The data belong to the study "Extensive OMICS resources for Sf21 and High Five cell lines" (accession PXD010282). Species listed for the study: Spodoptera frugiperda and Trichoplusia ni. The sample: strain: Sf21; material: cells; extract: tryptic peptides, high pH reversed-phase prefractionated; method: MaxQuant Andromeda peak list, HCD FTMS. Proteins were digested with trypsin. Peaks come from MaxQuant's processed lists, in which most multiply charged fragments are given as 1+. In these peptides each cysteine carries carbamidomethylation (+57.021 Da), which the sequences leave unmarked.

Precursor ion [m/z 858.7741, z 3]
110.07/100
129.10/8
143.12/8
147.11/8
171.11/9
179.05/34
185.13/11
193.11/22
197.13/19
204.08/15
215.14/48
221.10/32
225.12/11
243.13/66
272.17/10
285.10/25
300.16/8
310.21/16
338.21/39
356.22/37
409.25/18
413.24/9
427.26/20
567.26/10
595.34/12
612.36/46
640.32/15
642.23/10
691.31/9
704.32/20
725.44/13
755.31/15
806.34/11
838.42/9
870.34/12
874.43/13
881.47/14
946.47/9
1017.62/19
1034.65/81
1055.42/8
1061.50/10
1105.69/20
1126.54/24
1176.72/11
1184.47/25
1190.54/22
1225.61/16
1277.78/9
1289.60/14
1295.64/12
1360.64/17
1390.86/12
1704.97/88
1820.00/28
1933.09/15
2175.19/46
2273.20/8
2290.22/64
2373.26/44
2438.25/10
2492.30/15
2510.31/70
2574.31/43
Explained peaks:
  110.07 imm H
  197.13 int(PV)
  215.14 int(IT)
  221.10 b(2)-64
  225.12 int(EI-18)
  243.13 int(EI)
  272.17 y(2)
  285.10 b(2)
  310.21 int(PVL)
  595.34 y(5)-17
  612.36 y(5)
  642.23 b(6)
  691.31 b(7)-64
  725.44 y(6)
  755.31 b(7)
  806.34 b(8)-64
  870.34 b(8)
  1017.62 y(9)-17
  1034.65 y(9)
  1055.42 b(10)
  1105.69 y(10)
  1176.72 y(11)
  1184.47 b(11)
  1277.78 y(12)
  1390.86 y(13)
  1704.97 y(16)
  1820.00 y(17)
  1933.09 y(18)
  2175.19 y(21)
  2273.20 y(22)-17
  2290.22 y(22)
  2373.26 y(23)-64
  2574.31 p
Top candidate: HM(ox)DGGQIDGQEITAAPVLIPSRPR
P(correct): 99%
Mods: oxidation on M2
Elemental formula: C109H180N34O36S
Theoretical neutral mass: 2573.3020 Da
Precursor error: -0.6 ppm
Bonds covered: 14 of 23
From protein: RNA-binding protein with serine-rich domain 1-A (LOC118269316, A0A9R0D4W5)
Protein positions: 209-232